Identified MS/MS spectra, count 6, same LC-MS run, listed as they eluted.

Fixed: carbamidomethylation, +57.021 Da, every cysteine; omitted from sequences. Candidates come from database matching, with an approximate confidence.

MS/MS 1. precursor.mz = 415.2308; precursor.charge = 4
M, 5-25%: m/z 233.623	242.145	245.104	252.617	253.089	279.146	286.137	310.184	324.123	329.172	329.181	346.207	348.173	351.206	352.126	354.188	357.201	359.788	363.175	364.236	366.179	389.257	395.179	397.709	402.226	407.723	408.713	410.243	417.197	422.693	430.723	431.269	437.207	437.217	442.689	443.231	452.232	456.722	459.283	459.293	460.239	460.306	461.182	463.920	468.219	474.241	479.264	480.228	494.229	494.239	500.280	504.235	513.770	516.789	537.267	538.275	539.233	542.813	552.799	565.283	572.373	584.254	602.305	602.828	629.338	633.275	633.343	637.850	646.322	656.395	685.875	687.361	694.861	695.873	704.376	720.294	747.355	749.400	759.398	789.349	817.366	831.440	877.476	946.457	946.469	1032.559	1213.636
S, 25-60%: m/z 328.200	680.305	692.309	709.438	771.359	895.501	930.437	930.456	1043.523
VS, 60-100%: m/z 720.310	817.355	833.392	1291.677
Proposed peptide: VAVPSTAHADHLIQAK
Match confidence: confident, 99%
Assigned peaks: 1291.677 -> y12; 895.501 -> y8; 328.200 -> y3-H2O; 709.438 -> y6; 329.181 -> y3-NH3; 572.373 -> y5; 459.293 -> y4; 346.207 -> y3; 877.476 -> y8-H2O; 602.828 -> y11²⁺; 516.789 -> y9²⁺; 1032.559 -> y9; 694.861 -> y13²⁺; 402.226 -> y11³⁺; 685.875 -> y13-H2O²⁺

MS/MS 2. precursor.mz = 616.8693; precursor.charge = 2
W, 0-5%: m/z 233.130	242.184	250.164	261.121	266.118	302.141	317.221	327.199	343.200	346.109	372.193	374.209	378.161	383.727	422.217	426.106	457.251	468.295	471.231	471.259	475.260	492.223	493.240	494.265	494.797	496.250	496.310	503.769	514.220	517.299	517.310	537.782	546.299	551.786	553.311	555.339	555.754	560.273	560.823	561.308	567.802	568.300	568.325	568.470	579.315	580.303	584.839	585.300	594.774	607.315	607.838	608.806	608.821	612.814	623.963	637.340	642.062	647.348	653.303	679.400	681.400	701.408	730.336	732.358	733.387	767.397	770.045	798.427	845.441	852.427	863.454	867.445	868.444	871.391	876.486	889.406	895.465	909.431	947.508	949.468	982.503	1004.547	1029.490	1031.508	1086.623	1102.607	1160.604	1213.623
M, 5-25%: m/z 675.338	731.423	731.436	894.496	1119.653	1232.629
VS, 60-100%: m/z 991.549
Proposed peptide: IKPYLTAEGIK
Match confidence: confident, 99%
Assigned peaks: 991.549 -> y9; 894.496 -> y8; 1119.653 -> y10; 731.436 -> y7; 675.338 -> int(PYLTAE); 475.260 -> int(PYLT); 517.299 -> y5; 374.209 -> int(PYL); 1102.607 -> y10-NH3; 876.486 -> y8-H2O; 317.221 -> y3; 242.184 -> b2; 1086.623 -> b10

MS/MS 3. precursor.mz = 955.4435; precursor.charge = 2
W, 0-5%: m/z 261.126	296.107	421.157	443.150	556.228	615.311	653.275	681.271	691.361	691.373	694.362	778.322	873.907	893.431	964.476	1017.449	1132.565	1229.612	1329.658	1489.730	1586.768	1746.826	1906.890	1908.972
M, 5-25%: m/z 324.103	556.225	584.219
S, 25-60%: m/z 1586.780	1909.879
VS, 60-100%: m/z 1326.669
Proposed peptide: YCPYPPPAASDTGSLSAR
Match confidence: confident, 99%
Assigned peaks: 1326.669 -> y14; 1586.780 -> y16; 1909.879 -> parent; 584.219 -> b4; 324.103 -> b2; 556.225 -> a4; 1229.612 -> y13; 681.271 -> b5; 421.157 -> b3; 615.311 -> y13²⁺; 893.431 -> y9; 1746.826 -> y17; 1489.730 -> y15; 873.907 -> y17²⁺; 778.322 -> b6; 1132.565 -> y12; 1017.449 -> b9; 653.275 -> a5; 296.107 -> a2; 691.373 -> y7; 964.476 -> y10

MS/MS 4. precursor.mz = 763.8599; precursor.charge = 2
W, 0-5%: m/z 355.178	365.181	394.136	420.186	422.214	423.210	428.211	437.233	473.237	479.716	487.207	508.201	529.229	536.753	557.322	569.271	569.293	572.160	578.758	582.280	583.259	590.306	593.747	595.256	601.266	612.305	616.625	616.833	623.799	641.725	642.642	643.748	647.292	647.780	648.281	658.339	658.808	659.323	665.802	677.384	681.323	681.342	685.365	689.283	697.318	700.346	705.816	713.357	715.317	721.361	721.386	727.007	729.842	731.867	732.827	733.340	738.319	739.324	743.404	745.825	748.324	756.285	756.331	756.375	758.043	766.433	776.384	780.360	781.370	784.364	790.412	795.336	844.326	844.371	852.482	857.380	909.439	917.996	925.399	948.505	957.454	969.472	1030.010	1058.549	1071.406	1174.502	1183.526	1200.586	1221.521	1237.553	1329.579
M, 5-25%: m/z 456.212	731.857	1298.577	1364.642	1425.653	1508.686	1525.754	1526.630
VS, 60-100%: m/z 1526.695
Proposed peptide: TPEQNLM(+15.99)QFMGSK
Match confidence: probable, 90%
Assigned peaks: 1526.695 -> parent; 1425.653 -> y12; 731.857 -> parent-CH4SO²⁺; 456.212 -> b4; 844.371 -> y7; 957.454 -> y8; 569.271 -> y5; 422.214 -> y4

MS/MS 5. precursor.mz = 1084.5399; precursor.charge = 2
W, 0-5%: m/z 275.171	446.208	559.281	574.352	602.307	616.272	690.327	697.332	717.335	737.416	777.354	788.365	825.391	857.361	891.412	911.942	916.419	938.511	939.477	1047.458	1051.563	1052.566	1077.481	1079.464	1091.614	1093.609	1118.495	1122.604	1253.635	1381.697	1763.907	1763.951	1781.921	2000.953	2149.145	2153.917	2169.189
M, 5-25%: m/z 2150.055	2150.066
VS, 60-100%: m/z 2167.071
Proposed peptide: GPSGFLMSNGEPSGIYNIVTK
Match confidence: probable, 90%
Assigned peaks: 737.416 -> y6; 690.327 -> b7; 777.354 -> b8; 1091.614 -> y10; 446.208 -> b5; 891.412 -> b9; 559.281 -> b6; 602.307 -> y11-NH3²⁺; 1077.481 -> b11; 574.352 -> y5

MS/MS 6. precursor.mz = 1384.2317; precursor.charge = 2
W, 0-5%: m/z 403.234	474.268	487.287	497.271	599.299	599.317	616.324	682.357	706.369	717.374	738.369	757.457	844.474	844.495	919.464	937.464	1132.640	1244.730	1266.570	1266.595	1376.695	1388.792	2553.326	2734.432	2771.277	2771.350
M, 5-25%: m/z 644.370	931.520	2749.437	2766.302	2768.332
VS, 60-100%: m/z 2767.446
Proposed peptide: TLNSVTTGYNNTLGSLSLSSIGIADLR
Match confidence: confident, 99%
Assigned peaks: 2767.446 -> parent; 644.370 -> y6; 931.520 -> y9; 474.268 -> y4; 757.457 -> y7; 844.495 -> y8; 2553.326 -> y25; 497.271 -> b5-H2O; 403.234 -> y3; 717.374 -> b7; 616.324 -> b6; 1388.792 -> y14; 937.464 -> b9; 1266.595 -> b12; 1244.730 -> y12; 599.299 -> b6-NH3; 919.464 -> b9-H2O

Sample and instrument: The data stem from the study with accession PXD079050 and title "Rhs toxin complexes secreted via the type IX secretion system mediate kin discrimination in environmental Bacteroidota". Taxonomy: Chryseobacterium nematophagum. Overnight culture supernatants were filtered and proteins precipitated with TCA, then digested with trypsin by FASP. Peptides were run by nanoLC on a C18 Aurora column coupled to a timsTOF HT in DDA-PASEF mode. The sample: material: culture supernatant (secreted proteins); genotype: wild type; time: overnight culture; extract: TCA precipitation. The digest was prepared with trypsin. These spectra were measured on timsTOF HT.